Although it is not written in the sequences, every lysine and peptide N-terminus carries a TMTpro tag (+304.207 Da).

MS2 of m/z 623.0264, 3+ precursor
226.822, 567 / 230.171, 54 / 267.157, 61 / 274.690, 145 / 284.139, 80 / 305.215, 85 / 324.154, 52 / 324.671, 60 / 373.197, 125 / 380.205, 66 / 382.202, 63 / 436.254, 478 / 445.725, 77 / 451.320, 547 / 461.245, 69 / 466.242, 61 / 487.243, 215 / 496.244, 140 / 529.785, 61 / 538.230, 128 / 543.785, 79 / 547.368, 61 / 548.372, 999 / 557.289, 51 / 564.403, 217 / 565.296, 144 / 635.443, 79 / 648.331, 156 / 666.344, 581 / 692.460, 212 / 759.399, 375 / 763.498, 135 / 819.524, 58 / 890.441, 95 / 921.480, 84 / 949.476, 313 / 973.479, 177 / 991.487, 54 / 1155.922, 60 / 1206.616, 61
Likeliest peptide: MPPEMTLAGAIK (firm)
Modified residues: only the fixed ones | Elemental formula: C71[13C]14H145N15[15N]4O22S2 | Calculated monoisotopic mass: 1866.0604 Da | Explained intensity: 35% | Backbone bonds with an ion: 9 of 11 | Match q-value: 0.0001 | Protein: Exonuclease (B9G79_03145, A0A1Z3N582) | Species: Bdellovibrio bacteriovorus | Measured neutral mass: 1866.057 Da
Matched peaks: 305.215 = tag ion; 324.154 = int PPE; 436.254 = b(1); 451.320 = y(1); 564.403 = y(2); 635.443 = y(3); 692.460 = y(4); 759.399 = b(4); 763.498 = y(5); 890.441 = b(5); 973.479 = b(6)-H2O; 991.487 = b(6)

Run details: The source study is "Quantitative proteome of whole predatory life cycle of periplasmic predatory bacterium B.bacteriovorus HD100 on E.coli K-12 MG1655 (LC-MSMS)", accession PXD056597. The sample is from Bdellovibrio bacteriovorus HD100. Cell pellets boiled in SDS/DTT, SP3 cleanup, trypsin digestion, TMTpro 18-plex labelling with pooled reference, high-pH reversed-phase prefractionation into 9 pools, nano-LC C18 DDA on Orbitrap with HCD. Experimental condition: strain: HD100 and K-12 MG1655; material: cell pellet; genotype: wild type; medium: Ca/HEPES buffer. Proteins were proteolysed with trypsin. MS/MS acquired on Orbitrap Fusion Lumos.